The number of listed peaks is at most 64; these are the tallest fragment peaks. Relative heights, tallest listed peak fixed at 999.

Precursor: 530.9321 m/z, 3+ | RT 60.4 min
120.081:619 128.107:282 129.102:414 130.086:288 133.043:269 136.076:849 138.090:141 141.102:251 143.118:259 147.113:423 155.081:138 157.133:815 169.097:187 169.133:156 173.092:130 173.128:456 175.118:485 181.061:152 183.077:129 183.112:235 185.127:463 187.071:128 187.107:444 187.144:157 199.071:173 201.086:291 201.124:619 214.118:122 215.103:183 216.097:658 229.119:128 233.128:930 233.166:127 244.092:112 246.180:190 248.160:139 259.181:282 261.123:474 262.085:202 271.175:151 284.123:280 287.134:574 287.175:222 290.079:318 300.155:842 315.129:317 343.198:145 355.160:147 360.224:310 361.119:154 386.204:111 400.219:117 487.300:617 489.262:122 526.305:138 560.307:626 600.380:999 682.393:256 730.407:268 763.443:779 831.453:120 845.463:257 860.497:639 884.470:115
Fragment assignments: 216.097 b2; 560.307 y5; 287.134 b3; 147.113 y1; 129.102 y1-H2O; 360.224 y3; 130.086 y1-NH3; 133.043 imm. C(cam); 730.407 y7; 246.180 y2; 199.071 b2-NH3; 343.198 y3-NH3; 489.262 y4; 831.453 y8; 400.219 b4; 884.470 y9-H2O
Peptide: SQAIC[Carbamidomethyl]EATGIAENVK, probability 99%
Mass error: +1.6 ppm
Backbone bonds with an ion: 10 of 14
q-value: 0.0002
Protein match: Small ribosomal subunit protein uS13 (rpsM, B4F1K6)
Location: 30-44
Organism: Proteus mirabilis
Observed mass: 1589.774 Da
Stretches of unproven order: S1-Q2, C5-A7, G9-I10
Another precursor seems to contribute: VTPYIAQLR (2+, m/z 530.81): 175.118 y1; 201.124 b2; 487.300 y4; 600.380 y5; 763.443 y6; 860.497 y7

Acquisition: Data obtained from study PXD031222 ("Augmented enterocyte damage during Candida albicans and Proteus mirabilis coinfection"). Species in the dataset: Candida albicans and Proteus mirabilis HI4320. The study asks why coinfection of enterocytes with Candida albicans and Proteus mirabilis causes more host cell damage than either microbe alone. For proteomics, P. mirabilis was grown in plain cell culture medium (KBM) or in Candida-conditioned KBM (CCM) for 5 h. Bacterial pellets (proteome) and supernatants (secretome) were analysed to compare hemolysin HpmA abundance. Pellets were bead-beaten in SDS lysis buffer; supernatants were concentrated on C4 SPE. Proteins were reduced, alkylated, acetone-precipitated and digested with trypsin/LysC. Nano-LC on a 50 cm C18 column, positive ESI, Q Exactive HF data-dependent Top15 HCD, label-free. Sample conditions: strain: HI4320; medium: KBM cell culture medium; treatment: none (unconditioned medium); time: 5 h. Cleavage enzyme: trypsin. Instrument = Q Exactive HF.